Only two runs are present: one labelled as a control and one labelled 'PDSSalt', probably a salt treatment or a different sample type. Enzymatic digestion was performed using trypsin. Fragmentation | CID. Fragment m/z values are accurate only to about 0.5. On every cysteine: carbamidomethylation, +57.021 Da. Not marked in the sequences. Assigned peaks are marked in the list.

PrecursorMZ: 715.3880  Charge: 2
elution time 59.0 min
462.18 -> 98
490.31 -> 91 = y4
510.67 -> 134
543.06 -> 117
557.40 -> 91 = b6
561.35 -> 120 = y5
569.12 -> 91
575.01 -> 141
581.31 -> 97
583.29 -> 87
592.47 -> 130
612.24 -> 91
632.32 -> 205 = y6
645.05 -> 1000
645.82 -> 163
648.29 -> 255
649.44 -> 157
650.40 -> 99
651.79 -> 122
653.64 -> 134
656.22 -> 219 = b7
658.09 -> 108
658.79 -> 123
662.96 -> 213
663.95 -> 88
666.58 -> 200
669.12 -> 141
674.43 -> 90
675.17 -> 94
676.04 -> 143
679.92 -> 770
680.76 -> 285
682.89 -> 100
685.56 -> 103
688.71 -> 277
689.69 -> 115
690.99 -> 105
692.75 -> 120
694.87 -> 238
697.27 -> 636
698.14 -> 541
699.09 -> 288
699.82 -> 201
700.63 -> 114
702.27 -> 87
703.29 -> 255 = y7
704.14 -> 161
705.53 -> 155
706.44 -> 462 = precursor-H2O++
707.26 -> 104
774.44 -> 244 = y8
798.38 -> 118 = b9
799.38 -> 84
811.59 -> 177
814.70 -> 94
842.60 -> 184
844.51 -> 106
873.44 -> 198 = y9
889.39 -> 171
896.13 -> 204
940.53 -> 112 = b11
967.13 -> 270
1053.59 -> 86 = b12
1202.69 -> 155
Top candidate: ISDGALVAAAALSDR, probability 99%
Mods: none; Formula: C60H104N18O22; Matched intensity: 18%; Precursor neutral mass: 1428.761 Da